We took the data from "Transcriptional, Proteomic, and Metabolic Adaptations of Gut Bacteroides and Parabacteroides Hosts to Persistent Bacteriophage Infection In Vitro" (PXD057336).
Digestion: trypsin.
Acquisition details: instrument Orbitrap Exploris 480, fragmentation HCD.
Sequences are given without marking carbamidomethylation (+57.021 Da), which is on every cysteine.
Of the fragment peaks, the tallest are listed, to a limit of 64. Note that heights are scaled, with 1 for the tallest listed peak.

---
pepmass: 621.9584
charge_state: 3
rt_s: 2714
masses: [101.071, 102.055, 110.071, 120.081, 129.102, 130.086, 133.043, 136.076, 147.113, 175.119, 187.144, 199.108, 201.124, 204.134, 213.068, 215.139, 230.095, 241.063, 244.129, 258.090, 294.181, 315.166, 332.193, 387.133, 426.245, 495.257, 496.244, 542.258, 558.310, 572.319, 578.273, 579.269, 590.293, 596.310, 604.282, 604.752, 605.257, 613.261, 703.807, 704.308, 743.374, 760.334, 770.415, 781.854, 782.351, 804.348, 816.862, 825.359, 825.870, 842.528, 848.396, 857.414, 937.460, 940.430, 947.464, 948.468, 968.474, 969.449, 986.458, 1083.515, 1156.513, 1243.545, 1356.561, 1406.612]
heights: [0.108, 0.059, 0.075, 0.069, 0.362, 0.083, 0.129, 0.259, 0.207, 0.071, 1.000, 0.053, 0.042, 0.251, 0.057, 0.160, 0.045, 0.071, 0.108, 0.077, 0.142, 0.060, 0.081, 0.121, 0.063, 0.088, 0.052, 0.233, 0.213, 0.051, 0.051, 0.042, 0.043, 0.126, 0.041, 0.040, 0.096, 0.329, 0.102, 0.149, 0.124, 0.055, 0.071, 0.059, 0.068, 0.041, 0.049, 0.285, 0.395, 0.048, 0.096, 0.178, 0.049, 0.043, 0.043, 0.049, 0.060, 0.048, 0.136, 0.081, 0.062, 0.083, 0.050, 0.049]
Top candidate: TISGVYSSESKNDSDFK
How sure: very high
PTMs: none; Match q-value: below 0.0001; Precursor neutral mass: 1862.853 Da
Assigned peaks: y1 147.113 | y2 294.181 | y4 496.244 | y8 940.430 | y10 1156.513 | y11 1243.545 | y12 1406.612 | y12++ 703.807 | y14++ 781.854 | y15++ 825.359 | b2 215.139 | y1-H2O 129.102 | y1-NH3 130.086 | y15-NH3++ 816.862 | a2 187.144 | int(SGV) 244.129 | Imm-E 102.055 | Imm-F 120.081 | Imm-Y 136.076 | y12++ M+1 704.308 | y14++ M+1 782.351
Further peaks fit a co-eluting peptide: CPENFTYQGK (2+), giving y2 204.134 | b2 258.090 | y3 332.193 | b3 387.133 | y4 495.257 | y6 743.374 | y7 857.414 | y8 986.458 | y9 1083.515